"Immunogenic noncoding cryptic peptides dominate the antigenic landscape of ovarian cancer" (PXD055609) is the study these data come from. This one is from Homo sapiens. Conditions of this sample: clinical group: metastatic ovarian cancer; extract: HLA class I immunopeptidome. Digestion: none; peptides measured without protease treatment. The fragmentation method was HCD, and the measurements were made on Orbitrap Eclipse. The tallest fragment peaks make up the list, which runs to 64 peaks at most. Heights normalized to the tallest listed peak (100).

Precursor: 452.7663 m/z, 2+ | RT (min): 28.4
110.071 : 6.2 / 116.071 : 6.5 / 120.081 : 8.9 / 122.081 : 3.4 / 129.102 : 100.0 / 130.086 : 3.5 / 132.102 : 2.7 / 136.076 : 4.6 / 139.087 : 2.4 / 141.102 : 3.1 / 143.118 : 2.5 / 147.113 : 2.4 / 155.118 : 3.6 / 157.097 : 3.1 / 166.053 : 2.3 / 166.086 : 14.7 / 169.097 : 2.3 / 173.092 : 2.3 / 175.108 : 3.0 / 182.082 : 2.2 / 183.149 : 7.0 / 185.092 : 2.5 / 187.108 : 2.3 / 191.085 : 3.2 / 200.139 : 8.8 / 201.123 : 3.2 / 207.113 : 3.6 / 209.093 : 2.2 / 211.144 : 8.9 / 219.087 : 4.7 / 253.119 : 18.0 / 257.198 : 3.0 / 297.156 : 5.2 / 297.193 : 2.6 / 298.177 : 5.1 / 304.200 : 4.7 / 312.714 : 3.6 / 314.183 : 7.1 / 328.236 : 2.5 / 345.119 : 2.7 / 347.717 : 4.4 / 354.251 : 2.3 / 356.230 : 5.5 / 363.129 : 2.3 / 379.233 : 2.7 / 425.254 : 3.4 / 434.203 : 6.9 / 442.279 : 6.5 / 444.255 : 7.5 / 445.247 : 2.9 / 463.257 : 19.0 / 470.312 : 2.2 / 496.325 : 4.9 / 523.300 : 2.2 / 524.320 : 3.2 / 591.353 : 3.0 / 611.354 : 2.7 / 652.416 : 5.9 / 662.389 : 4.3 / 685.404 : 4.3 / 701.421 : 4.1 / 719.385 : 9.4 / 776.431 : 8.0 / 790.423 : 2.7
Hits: {"KNAKPLSF": "99%"}
PTMs: none
Monoisotopic mass: 903.5178 Da
Organism: Homo sapiens
Observed mass: 903.518 Da
Order not fixed by the main ion series: P5-L6
Peak annotations:
120.081,Imm-F
166.086,y1
253.119,y2
297.156,b3-17
297.193,int AKP
298.177,int PLS
314.183,b3
425.254,b4-17
442.279,b4
444.255,precursor-17^2+
445.247,y4-18
463.257,y4
591.353,y5
652.416,b6
662.389,y6
776.431,y7